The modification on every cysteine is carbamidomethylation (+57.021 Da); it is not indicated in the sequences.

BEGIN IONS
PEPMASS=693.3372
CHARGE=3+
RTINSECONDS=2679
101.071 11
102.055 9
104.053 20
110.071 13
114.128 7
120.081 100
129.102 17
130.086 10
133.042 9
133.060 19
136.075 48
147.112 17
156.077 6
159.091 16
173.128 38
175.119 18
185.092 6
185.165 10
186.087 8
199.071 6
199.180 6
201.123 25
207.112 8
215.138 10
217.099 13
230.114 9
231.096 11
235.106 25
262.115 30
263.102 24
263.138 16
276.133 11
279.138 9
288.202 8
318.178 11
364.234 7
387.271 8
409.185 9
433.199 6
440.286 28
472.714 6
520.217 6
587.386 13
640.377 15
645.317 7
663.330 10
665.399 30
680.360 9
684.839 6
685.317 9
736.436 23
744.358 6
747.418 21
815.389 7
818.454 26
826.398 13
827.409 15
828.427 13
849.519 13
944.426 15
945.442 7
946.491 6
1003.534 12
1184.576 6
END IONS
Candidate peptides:
- LIHFSGCEMGQACSIVLR [very high, 99%]
Mods: only the fixed ones
Molecular formula: C88H144N26O26S3
Theoretical neutral mass: 2076.9907 Da
Mass error: -0.5 ppm
Backbone bonds with an ion: 10 of 17
Protein match: T-complex protein 1 subunit beta (CCT2, Q940P8)
Position in protein: 354-371
Measured neutral mass: 2076.990 Da
Peaks accounted for:
- 101.071: Q immonium
- 102.055: E immonium
- 104.053: M immonium
- 110.071: H immonium
- 120.081: F immonium
- 133.042: C(cam) immonium
- 175.119: y1+
- 199.180: a2+
- 288.202: y2+
- 364.234: b3+
- 387.271: y3+
- 472.714: b8++
- 587.386: y5+
- 747.418: y6+
- 815.389: b7+
- 818.454: y7+
- 944.426: b8+
- 1003.534: y9+

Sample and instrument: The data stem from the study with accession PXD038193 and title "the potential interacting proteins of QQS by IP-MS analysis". The sample was obtained from Arabidopsis thaliana. Experimental condition: material: anthers; time: flower stage 12-15; genotype: QQS overexpression (35S:QQS-Flag); extract: anti-FLAG immunoprecipitation. Protein cleavage by trypsin. Fragment spectra were generated by HCD and measured on LTQ.